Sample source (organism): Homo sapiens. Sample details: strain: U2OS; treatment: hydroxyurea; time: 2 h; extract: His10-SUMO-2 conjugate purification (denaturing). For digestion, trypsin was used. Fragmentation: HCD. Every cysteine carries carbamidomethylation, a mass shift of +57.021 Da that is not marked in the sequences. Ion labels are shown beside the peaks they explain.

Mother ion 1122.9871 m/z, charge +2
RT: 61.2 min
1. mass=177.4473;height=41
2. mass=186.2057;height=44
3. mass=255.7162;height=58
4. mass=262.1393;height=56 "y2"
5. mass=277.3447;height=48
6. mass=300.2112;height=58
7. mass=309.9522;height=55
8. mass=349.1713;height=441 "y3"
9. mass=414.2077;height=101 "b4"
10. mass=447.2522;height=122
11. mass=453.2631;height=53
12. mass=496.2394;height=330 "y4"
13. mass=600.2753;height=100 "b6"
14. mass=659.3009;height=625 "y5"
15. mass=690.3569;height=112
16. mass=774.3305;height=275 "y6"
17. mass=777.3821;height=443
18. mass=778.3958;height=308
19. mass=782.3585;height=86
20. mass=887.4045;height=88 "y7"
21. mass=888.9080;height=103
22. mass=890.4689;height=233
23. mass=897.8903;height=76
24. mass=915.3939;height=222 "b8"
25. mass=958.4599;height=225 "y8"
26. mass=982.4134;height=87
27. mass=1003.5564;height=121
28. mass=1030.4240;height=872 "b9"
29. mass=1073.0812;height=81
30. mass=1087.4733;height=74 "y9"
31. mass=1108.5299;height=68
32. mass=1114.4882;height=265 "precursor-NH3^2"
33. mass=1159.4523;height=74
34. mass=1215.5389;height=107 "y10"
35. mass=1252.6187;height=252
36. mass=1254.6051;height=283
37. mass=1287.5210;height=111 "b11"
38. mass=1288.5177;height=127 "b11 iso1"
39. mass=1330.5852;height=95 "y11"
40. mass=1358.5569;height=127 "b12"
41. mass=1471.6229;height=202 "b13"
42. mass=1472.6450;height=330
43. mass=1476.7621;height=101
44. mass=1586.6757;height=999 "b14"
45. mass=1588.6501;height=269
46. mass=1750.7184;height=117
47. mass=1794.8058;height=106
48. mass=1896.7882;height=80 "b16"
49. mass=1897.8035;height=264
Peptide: GRAEGEWEDQEALDYFSDK (confidence 99%)
Elemental formula: C97H137N25O37
Matched intensity: 58%
Backbone bonds with an ion: 12 of 18
From protein: Bcl-2-associated transcription factor 1 (BCLAF1, Q9NYF8)
Residues: 369-387
Species: Homo sapiens
Residues the ladder does not order: G1-E4, G5-E6, W7-E8, D18-K19